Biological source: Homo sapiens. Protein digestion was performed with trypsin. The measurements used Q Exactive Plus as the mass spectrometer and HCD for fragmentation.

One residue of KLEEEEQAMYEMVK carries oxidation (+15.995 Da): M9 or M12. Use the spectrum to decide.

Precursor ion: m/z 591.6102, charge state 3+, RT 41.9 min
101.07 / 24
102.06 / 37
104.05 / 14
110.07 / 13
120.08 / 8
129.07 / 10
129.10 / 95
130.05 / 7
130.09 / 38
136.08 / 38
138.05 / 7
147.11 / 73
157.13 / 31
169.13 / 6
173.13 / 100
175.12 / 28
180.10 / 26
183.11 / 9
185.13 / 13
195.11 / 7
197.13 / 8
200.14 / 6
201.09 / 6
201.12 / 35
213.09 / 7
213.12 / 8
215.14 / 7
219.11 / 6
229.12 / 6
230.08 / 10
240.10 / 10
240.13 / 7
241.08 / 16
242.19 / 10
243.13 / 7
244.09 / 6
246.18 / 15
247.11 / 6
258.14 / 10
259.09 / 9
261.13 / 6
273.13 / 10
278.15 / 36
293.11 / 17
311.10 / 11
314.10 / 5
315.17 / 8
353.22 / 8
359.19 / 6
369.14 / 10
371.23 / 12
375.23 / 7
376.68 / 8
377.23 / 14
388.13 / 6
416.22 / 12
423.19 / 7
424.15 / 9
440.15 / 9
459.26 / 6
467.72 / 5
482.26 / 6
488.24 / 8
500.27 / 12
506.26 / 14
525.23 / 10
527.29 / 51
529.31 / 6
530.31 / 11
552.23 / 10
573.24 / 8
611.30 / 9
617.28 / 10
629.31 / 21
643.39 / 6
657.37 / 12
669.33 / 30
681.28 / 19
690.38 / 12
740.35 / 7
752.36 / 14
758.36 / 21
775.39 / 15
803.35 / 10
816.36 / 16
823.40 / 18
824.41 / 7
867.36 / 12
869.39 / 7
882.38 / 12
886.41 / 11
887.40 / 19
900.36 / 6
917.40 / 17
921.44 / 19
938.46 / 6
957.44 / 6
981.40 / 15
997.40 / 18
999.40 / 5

The site is M9, and the peptide is written KLEEEEQAM[+15.9949]YEMVK. On the basis of y3 at 377.23, y4 at 506.26 and y5 at 669.33, the site that fits is M9, not M12.

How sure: 99%
Fragment ions: 101.07: imm(Q) | 102.06: imm(E) | 104.05: imm(M) | 129.10: y1-H2O | 130.09: y1-NH3 | 136.08: imm(Y) | 147.11: y1 | 242.19: b2 | 246.18: y2 | 315.17: b5^2 | 353.22: b3-H2O | 371.23: b3 | 377.23: y3 | 388.13: internal EEE | 440.15: internal M[+15.9949]YE | 482.26: b4-H2O | 500.27: b4 | 506.26: y4 | 611.30: b5-H2O | 629.31: b5 | 669.33: y5 | 740.35: b6-H2O | 752.36: y6-CH4SO | 758.36: b6 | 816.36: y6 | 823.40: y7-CH4SO | 869.39: b7-NH3 | 886.41: b7 | 887.40: y7 | 957.44: b8